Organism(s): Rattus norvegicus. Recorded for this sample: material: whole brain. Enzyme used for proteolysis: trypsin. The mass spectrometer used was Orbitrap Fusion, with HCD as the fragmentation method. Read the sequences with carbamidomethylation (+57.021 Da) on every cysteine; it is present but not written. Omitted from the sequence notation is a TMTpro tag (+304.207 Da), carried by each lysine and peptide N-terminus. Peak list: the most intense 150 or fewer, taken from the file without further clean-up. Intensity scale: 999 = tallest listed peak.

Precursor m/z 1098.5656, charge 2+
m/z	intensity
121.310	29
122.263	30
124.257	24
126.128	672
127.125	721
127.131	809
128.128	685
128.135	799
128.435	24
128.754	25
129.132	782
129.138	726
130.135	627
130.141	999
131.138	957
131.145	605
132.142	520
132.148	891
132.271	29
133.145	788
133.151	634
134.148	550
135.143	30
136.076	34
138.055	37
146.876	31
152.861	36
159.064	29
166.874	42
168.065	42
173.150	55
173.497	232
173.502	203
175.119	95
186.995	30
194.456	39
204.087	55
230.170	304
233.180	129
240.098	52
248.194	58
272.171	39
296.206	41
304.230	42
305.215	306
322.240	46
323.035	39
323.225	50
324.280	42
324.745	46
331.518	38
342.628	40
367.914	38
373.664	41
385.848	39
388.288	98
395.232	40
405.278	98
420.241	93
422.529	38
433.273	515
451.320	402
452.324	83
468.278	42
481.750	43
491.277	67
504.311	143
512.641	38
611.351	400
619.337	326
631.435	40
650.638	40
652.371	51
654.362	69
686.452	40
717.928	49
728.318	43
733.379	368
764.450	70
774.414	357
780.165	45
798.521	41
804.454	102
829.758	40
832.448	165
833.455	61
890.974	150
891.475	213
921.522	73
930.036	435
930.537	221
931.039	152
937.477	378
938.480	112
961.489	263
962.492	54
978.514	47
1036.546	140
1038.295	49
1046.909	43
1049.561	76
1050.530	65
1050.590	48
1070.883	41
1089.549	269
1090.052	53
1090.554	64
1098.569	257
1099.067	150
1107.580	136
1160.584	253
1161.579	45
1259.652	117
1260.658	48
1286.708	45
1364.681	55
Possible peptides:
1. QADNVEQAVYYCK (confidence 0.99)
PTMs: only the fixed ones | Monoisotopic mass: 2195.1178 Da | Precursor error: -0.5 ppm | Cleavages seen: 12 of 12 | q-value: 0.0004 | Protein match: Activity-dependent neuroprotector homeobox protein (Adnp, Q9JKL8) | Position in protein: 156-168
Annotated peaks: [(451.320, "y1"), (611.351, "y2"), (774.414, "y3"), (937.477, "y4"), (1036.546, "y5"), (1107.580, "y6"), (1364.681, "y8"), (433.273, "b1"), (504.311, "b2"), (619.337, "b3"), (733.379, "b4"), (832.448, "b5"), (961.489, "b6"), (1089.549, "b7"), (1160.584, "b8"), (1259.652, "b9"), (405.278, "a1"), (804.454, "a5"), (1098.569, "prec^2"), (136.076, "Y immonium"), (305.215, "tag ion"), (126.128, "reporter ion"), (127.125, "reporter ion"), (127.131, "reporter ion"), (128.128, "reporter ion"), (128.135, "reporter ion"), (129.132, "reporter ion"), (129.138, "reporter ion"), (130.135, "reporter ion"), (130.141, "reporter ion"), (131.138, "reporter ion"), (131.145, "reporter ion"), (132.142, "reporter ion"), (132.148, "reporter ion"), (133.145, "reporter ion"), (133.151, "reporter ion"), (134.148, "reporter ion"), (135.143, "reporter ion"), (452.324, "y1 isotope"), (833.455, "b5 isotope"), (938.480, "y4 isotope"), (962.492, "b6 isotope"), (1090.554, "b7 isotope"), (1099.067, "prec^2 isotope"), (1161.579, "b8 isotope"), (1260.658, "b9 isotope")]